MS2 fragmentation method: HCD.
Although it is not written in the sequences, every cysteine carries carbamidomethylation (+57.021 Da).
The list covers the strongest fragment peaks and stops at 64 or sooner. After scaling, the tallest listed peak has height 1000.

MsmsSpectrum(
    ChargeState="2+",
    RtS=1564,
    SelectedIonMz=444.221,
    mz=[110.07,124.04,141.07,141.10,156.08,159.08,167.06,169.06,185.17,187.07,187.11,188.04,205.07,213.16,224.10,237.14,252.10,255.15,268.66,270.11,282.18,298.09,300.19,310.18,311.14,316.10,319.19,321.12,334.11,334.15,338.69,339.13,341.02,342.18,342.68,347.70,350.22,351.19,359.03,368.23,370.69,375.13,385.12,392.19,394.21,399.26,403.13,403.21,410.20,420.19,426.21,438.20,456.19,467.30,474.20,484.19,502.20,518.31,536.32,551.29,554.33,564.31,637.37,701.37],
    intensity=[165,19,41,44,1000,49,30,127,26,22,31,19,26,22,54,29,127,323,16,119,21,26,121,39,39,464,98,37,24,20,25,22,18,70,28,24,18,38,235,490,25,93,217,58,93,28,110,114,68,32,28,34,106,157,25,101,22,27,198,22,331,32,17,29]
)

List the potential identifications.
EGM[Oxidation]SVLVH (confident, 99%)

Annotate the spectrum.
immonium H = 110.07, y1 = 156.08, a2 = 159.08, b2-H2O = 169.06, internal VL-CO = 185.17, b2 = 187.07, internal SV = 187.11, internal GM[Oxidation] = 205.07, internal VL = 213.16, y2-H2O = 237.14, y2 = 255.15, y5-H2O^2+ = 268.66, b3-CH4SO = 270.11, internal SVL-H2O = 282.18, internal SVL = 300.19, b3-H2O = 316.10, y6-CH4SO^2+ = 319.19, b3 = 334.11, internal M[Oxidation]SV = 334.15, y6-H2O^2+ = 342.18, y3-H2O = 350.22, y6^2+ = 351.19, y3 = 368.23, y7-H2O^2+ = 370.69, internal SVLV = 399.26, b4-H2O = 403.13, y4 = 467.30, b5-H2O = 502.20, y5-H2O = 536.32, y5 = 554.33, y6-CH4SO = 637.37, y6 = 701.37